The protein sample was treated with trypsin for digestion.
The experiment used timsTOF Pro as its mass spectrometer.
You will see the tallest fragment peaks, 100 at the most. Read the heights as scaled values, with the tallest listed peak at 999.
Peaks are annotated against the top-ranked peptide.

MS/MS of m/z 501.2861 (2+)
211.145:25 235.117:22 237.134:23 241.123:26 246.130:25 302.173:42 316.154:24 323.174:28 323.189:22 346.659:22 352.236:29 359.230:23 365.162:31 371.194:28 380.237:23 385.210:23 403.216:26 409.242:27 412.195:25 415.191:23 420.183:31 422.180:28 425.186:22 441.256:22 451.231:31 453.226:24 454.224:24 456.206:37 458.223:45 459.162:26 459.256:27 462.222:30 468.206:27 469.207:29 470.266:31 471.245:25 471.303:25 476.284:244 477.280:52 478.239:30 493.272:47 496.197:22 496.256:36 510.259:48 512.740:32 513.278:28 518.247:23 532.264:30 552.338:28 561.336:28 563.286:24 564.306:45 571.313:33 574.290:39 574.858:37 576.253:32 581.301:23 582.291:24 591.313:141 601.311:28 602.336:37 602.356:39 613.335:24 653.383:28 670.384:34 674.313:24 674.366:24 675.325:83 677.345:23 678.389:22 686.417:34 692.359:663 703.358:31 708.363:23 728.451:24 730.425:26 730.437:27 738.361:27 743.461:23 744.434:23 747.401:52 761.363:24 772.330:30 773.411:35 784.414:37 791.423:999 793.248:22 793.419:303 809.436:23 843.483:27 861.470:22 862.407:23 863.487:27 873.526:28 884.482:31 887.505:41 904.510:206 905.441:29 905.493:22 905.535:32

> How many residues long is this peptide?
Length: 9 residues.

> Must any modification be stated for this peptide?
Modifications to report: none.

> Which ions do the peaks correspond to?
m/z 211.145: b2
m/z 302.173: int. STL
m/z 459.256: y4-NH3
m/z 476.284: y4
m/z 574.290: y5-NH3
m/z 591.313: y5
m/z 675.325: y6-NH3
m/z 692.359: y6
m/z 773.411: y7-H2O
m/z 791.423: y7
m/z 809.436: b8-H2O
m/z 904.510: y8

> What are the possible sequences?
PIVTDSTLR
Probability: 99%
Competing matches: -

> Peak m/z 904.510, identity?
The peak at m/z 904.510 is the ion y8, which here means the last 8 residues (IVTDSTLR), charge 1+.